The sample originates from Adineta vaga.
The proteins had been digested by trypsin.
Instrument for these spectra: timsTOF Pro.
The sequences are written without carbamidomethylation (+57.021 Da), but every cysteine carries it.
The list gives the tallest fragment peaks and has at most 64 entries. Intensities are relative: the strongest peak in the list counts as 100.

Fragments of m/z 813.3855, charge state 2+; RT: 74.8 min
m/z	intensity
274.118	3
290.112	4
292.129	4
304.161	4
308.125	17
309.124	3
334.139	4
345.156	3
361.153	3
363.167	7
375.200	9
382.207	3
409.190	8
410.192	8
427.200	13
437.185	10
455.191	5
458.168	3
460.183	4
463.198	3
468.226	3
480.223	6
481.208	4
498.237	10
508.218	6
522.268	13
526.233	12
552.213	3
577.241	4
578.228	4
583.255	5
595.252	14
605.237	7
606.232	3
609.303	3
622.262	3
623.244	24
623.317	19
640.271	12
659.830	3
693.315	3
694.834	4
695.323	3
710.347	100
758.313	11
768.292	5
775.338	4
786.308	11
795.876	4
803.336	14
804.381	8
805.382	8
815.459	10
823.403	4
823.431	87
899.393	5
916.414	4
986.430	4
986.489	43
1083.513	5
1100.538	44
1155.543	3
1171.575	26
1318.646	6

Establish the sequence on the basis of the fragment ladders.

The neutral mass of the precursor (m/z 813.3855, 2+) is 1624.756 Da.

Start at 19.018 (water plus a proton) and follow the y series from the C-terminus:
y2 304.161: +285.143 = possibly E + R, or V + W (order not shown)
y3 375.200: +71.039 = A
y4 522.268: +147.068 = F
y5 623.317: +101.049 = T
y6 710.347: +87.030 = S
y7 823.431: +113.084 = L/I
y8 986.489: +163.058 = Y
y9 1100.538: +114.049 = N
y10 1171.575: +71.037 = A
y11 1318.646: +147.071 = F
The whole peptide (MH+) lies 307.12 above the last y ion, matching possibly C(+57.02) + F (order not shown)

b series from the N-terminal end, starting value H+ (1.007):
b ion 308.125: +307.118 = possibly C(+57.02) + F (order not shown)
b ion 455.191: +147.066 = F
b ion 526.233: +71.042 = A
b ion 640.271: +114.038 = N
b ion 803.336: +163.065 = Y
b ion 916.414: +113.078 = L/I

So far the sequence reads [gap 307.118]FANYLSTFA[gap 285.143], with masses in place of the unread parts. Mass does not tell L from I, so L stands for either.

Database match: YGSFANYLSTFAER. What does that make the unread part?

Gap 307.118 -> YGS (307.117)
Gap 285.143 -> ER (285.144)
Total: 1624.752 Da calculated, 1624.756 Da from the precursor.

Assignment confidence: 99%
Annotated peaks: 274.12 = int. GSF-H2O | 290.11 = b3-H2O | 292.13 = int. GSF | 304.16 = y2 | 308.13 = b3 | 363.17 = int. GSFA | 375.20 = y3 | 427.20 = a4 | 437.19 = b4-H2O | 455.19 = b4 | 498.24 = a5 | 508.22 = b5-H2O | 522.27 = y4 | 526.23 = b5 | 622.26 = b6-H2O | 623.24 = b6-NH3 | 623.32 = y5 | 640.27 = b6 | 659.83 = y11^2 | 693.32 = y6-NH3 | 694.83 = y12-NH3^2 | 710.35 = y6 | 775.34 = a7 | 786.31 = b7-NH3 | 803.34 = b7 | 804.38 = p-H2O^2 | 823.43 = y7 | 899.39 = b8-NH3 | 916.41 = b8 | 986.43 = b9-NH3 | 986.49 = y8 | 1083.51 = y9-NH3 | 1100.54 = y9 | 1171.58 = y10 | 1318.65 = y11